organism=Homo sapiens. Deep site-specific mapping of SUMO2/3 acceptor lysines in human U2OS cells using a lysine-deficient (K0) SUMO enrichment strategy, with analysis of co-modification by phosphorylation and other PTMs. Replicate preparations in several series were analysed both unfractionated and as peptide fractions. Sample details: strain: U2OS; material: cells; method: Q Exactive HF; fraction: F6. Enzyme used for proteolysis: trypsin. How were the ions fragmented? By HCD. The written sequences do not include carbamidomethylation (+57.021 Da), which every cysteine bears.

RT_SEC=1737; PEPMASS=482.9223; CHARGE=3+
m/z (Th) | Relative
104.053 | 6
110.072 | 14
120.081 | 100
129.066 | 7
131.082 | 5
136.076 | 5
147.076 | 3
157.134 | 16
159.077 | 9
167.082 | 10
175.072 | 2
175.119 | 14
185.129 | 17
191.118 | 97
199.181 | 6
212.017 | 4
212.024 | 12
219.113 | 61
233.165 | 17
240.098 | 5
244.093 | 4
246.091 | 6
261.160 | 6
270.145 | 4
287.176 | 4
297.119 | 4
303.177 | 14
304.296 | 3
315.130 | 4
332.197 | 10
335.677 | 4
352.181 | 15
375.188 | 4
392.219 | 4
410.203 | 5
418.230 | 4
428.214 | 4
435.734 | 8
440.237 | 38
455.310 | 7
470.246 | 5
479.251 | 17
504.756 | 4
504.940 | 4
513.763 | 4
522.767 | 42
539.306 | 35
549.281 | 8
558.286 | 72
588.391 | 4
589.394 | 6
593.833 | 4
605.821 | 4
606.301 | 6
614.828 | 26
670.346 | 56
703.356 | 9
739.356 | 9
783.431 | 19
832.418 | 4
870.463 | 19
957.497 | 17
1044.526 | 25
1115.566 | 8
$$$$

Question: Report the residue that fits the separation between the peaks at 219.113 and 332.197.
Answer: Observed 113.084, residue mass 113.084, matched to leucine or isoleucine (L/I).

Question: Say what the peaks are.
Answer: 104.05: imm(M) | 110.07: imm(H) | 120.08: imm(F) | 131.08: internal-AS-CO | 147.08: internal-SS-CO | 157.13: internal-IA-CO | 159.08: internal-AS | 175.07: internal-SS | 175.12: y1 | 185.13: internal-IA | 191.12: a2 | 219.11: b2 | 233.17: internal-FI-CO | 261.16: internal-FI | 303.18: y2 | 332.20: b3 | 335.68: y5++ | 375.19: internal-SSSL | 392.22: y6++ | 435.73: y7++ | 440.24: y3 | 470.25: y8-H2O++ | 479.25: y8++ | 513.76: y9-H2O++ | 522.77: y9++ | 539.31: y4 | 549.28: y10-H2O++ | 558.29: y10++ | 605.82: y11-H2O++ | 614.83: y11++ | 670.35: y5 | 783.43: y6 | 870.46: y7 | 957.50: y8 | 1044.53: y9 | 1115.57: y10

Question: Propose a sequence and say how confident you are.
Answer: AFIASSSLMVHQR
Confidence in the match: almost certain, 99%

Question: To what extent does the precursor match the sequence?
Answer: Taking 482.9222 as the calculated m/z, the error equals +0.1 ppm.

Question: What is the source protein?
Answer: Zinc finger protein 624 (ZNF624, Q9P2J8), residues 340 to 352.

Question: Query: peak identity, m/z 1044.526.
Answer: m/z 1044.526 = y9; the last 9 residues (SSSLMVHQR), charge 1+.

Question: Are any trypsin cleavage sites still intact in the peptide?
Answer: Missed cleavages: none.